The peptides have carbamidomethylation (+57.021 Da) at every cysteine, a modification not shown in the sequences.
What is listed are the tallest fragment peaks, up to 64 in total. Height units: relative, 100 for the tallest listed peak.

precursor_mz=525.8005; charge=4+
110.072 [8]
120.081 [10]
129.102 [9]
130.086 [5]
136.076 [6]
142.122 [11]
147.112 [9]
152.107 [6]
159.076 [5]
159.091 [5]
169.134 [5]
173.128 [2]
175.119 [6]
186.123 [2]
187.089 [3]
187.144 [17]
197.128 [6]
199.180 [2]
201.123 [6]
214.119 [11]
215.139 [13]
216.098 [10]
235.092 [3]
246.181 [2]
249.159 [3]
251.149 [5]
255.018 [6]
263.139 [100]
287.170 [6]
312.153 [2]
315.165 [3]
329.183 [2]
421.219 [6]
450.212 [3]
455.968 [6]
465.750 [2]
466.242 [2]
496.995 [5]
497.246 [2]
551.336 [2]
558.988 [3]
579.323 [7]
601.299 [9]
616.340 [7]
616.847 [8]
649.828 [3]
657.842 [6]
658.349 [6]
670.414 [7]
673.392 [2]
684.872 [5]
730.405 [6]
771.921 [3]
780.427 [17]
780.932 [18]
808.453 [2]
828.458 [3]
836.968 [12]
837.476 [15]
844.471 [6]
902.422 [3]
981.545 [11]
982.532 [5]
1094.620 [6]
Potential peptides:
* LTGGVITNIHLHSSPVDLVK (99%)
Modifications: none; Monoisotopic mass: 2099.1739 Da; Mass error: -0.5 ppm; Backbone bonds with an ion: 11 of 19; Protein match: Calpain-13 (CAPN13, Q6MZZ7); Residues: 195-214; Species: Homo sapiens; Measured neutral mass: 2099.173 Da; Stretches of unproven order: L1-T2, T7-I9, P15-L18
Annotation:
110.07,immonium H
129.10,y1-H2O
130.09,y1-NH3
147.11,y1
187.14,a2
197.13,b2-H2O
214.12,int GGV
215.14,b2
216.10,int TGG
246.18,y2
312.15,int PVD
315.17,int TGGV
329.18,b4
466.24,int TNIH
616.34,y11²⁺
616.85,y11²⁺ isotope
670.41,y6
771.92,y14-NH3²⁺
780.43,y14²⁺
780.93,y14²⁺ isotope
828.46,y15-NH3²⁺
836.97,y15²⁺
837.48,y15²⁺ isotope
844.47,y8
981.55,y9
1094.62,y10

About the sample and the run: Derived from Homo sapiens. Fragmentation was done with HCD.